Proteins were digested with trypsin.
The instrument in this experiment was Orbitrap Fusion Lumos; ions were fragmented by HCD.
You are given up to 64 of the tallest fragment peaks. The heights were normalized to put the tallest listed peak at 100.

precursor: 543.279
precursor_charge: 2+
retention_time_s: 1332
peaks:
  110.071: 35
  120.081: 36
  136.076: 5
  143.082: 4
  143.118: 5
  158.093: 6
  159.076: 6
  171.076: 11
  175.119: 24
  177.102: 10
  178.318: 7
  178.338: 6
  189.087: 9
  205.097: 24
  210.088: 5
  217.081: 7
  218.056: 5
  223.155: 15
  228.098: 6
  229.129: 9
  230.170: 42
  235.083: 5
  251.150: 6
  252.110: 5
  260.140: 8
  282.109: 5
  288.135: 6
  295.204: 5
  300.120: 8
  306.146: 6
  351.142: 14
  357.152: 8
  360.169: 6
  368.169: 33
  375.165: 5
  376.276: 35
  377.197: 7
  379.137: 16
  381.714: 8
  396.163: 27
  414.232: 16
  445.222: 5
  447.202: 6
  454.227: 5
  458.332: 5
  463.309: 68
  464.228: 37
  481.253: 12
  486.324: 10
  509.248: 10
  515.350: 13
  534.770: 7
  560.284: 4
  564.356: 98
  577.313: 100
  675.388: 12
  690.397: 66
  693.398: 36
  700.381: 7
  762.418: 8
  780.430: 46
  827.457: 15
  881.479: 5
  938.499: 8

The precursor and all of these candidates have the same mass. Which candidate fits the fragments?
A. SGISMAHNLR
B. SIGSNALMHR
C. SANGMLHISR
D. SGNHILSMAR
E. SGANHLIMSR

D

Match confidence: 99%
Annotated peaks: 577.31 y5, 690.40 y6, 464.23 y4, 110.07 H immonium, 368.17 a4, 396.16 b4, 175.12 y1, 414.23 y7 2+, 379.14 b4-NH3, 827.46 y7, 481.25 a5, 509.25 b5, 229.13 y2-NH3, 377.20 y3, 534.77 prec-NH3 2+, 158.09 y1-NH3, 447.20 y4-NH3, 360.17 y3-NH3, 560.28 y5-NH3